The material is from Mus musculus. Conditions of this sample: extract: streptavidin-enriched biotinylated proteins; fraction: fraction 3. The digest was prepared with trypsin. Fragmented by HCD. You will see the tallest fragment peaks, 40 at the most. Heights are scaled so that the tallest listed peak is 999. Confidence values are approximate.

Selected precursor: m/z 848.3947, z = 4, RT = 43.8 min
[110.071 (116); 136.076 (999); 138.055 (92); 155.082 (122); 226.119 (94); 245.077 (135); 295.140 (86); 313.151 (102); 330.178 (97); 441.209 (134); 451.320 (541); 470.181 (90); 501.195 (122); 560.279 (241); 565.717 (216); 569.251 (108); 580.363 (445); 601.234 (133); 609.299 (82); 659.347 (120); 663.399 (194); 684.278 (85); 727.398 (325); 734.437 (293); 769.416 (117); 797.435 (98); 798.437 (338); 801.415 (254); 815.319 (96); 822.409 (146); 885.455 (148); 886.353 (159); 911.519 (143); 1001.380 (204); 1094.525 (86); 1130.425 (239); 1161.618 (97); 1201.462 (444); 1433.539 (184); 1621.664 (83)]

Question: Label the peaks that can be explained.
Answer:
m/z 451.320: y1
m/z 580.363: y2
m/z 727.398: y3
m/z 798.437: y4
m/z 911.519: y5
m/z 1161.618: y7
m/z 801.415: y11^2+
m/z 885.455: y13^2+
m/z 470.181: b4
m/z 569.251: b5
m/z 684.278: b6
m/z 815.319: b7
m/z 886.353: b8
m/z 1001.380: b9
m/z 501.195: b9^2+
m/z 1130.425: b10
m/z 565.717: b10^2+
m/z 1201.462: b11
m/z 601.234: b11^2+
m/z 1621.664: b15
m/z 663.399: y3-CH4SO
m/z 734.437: y4-CH4SO
m/z 769.416: y11-CH4SO^2+
m/z 1433.539: b13-H2O
m/z 155.082: int(GP)
m/z 226.119: int(GPA)
m/z 245.077: int(DE)
m/z 295.140: int(PSQ-H2O)
m/z 313.151: int(PSQ)
m/z 441.209: int(PSQQ)
m/z 609.299: int(PAPSQQ)
m/z 110.071: immonium H
m/z 136.076: immonium Y

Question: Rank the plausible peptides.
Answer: NSMHVDMADEAYSIGPAPSQQSYLAM(ox)EK(tmtpro), 99%

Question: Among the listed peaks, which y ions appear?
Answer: y1, y2, y3, y4, y5, y7, y11 and y13.

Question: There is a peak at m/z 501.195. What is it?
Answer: The peak at m/z 501.195 belongs to b9^2+, i.e. the first 9 residues (NSMHVDMAD), charge 2+.

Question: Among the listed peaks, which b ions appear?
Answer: b4, b5, b6, b7, b8, b9, b10, b11 and b15.